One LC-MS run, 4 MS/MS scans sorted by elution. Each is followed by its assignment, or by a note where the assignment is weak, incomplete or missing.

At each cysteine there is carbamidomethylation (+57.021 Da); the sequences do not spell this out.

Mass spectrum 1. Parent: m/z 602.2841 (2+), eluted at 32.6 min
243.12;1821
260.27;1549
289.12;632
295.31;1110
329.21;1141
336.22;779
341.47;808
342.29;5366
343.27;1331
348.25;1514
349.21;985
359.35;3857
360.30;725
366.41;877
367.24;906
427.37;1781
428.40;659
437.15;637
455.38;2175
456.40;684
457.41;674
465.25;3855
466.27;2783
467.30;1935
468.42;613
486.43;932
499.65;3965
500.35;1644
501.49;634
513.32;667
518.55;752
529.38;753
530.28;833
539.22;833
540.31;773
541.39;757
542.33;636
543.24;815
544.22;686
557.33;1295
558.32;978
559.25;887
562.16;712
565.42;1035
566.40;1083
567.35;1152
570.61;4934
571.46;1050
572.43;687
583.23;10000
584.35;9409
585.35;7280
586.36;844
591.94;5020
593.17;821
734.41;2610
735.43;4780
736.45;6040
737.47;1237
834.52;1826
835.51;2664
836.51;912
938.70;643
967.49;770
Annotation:
567.35 y5
735.43 y7 +AP
734.41 b7
Possible identities:
1. GWQPAPPPPPC: 15%
2. SGTYGDRTESK via the M+3 peak: 15%

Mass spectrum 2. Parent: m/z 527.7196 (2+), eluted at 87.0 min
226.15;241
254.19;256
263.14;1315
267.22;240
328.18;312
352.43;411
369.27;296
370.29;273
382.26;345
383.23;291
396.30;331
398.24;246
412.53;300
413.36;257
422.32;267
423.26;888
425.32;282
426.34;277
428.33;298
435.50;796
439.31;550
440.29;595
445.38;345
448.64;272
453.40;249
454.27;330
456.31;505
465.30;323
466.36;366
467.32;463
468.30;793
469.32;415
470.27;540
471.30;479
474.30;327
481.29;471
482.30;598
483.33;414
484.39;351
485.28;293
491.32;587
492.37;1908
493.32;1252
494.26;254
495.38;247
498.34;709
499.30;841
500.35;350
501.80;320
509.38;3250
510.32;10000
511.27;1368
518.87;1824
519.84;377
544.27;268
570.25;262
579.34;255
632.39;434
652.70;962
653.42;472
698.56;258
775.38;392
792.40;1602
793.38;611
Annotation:
263.14 y2 +PM(+15.99)
423.26 y3 +C
570.25 y4 +F
632.39 b6
792.40 b7 +C
467.32 b5-H2O
468.30 b5-NH3
775.38 b7-NH3
518.87 prec-H2O(2+)
793.38 b7 iso1
Possible identities:
1. VGVNDFCPM(+15.99): 55%
2. VGVNDFCP(+15.99)M: 10%

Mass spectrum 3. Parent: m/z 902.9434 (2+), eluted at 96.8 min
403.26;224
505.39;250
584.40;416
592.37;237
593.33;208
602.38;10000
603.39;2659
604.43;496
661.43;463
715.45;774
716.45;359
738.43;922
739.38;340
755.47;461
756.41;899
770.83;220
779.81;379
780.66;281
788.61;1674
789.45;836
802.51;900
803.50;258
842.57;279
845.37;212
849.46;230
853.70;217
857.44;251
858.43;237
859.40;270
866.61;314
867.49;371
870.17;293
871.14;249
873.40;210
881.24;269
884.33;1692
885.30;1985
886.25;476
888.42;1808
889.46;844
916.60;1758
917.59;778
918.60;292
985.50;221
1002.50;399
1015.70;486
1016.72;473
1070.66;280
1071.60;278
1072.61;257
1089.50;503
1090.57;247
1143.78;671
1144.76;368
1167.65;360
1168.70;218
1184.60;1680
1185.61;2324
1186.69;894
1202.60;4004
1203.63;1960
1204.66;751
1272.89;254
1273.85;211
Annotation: -
Possible identities: not identified

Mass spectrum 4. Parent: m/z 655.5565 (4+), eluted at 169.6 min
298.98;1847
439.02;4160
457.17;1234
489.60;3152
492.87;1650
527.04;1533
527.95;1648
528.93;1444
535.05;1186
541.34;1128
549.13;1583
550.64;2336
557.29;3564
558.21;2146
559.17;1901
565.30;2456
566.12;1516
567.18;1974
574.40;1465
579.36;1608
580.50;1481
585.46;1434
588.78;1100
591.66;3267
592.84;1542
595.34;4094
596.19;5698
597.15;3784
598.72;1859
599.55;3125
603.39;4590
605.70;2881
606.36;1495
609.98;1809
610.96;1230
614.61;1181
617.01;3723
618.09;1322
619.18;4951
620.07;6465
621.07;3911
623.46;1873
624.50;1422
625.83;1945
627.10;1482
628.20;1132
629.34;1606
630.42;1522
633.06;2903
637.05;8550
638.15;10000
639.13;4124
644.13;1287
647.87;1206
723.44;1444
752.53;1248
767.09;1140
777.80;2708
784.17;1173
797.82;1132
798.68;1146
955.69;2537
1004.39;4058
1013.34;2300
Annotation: -
Possible identities: no peptide assigned

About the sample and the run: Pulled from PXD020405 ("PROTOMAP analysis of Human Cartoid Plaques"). Species of origin: Homo sapiens. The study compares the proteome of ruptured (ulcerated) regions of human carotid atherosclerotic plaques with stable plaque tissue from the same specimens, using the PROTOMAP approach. Experimental condition: material: carotid atherosclerotic plaque tissue; clinical group: carotid atherosclerosis; method: SDS-PAGE in-gel tryptic digest, label-free LC-MS/MS; fraction: gel band 13. Peptides were produced with trypsin as the protease. Tandem mass spectra were obtained by CID. MS2 resolution: low (0.5 m/z tolerance).